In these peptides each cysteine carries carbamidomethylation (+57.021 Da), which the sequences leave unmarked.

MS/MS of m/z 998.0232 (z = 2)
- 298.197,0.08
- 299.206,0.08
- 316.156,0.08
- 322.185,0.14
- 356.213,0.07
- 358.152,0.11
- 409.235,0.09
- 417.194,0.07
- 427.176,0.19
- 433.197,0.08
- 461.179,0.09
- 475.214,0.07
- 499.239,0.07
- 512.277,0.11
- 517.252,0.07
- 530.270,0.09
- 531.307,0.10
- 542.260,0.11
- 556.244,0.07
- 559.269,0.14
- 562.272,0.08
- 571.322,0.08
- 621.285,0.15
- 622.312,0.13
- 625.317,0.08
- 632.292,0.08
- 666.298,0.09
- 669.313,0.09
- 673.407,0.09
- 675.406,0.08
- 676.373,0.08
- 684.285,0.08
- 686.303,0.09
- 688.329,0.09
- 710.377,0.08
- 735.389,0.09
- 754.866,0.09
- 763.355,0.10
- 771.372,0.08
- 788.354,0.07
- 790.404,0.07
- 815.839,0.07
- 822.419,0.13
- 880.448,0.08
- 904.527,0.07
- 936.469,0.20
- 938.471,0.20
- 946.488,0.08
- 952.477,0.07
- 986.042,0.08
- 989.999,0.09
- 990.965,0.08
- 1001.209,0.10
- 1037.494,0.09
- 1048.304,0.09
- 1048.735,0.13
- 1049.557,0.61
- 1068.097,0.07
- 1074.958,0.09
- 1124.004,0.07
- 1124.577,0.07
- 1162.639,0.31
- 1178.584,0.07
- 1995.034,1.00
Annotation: [(322.185, "y(2)"), (427.176, "b(4)-H2O"), (622.312, "y(4)"), (710.377, "y(12)-H2O++"), (735.389, "y(5)"), (822.419, "y(6)"), (936.469, "y(8)"), (946.488, "b(8)"), (1049.557, "y(9)"), (1162.639, "y(10)"), (1995.034, "prec")]
Proposed peptides:
1. LEDSIFQILGGSIHYFR (probable, 90%)
Molecular formula: C93H139N23O26 | Matched intensity: 39% | Bond coverage: 7 of 16 | Organism: Mus musculus | Measured neutral mass: 1994.032 Da | Specificity: one end was not made by the enzyme

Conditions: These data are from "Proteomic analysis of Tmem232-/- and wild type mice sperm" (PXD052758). The sample material stems from Mus musculus. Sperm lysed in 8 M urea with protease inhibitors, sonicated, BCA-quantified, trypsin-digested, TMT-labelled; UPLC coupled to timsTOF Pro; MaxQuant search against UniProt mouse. Experimental condition: material: sperm from caudal epididymis; time: 8 weeks old; multiplexed genotypes: Tmem232 knockout and wild type. Digestion was done with trypsin. Acquisition instrument: timsTOF Pro. The peak lists were processed by MaxQuant, which moves fragments of known charge to their 1+ m/z.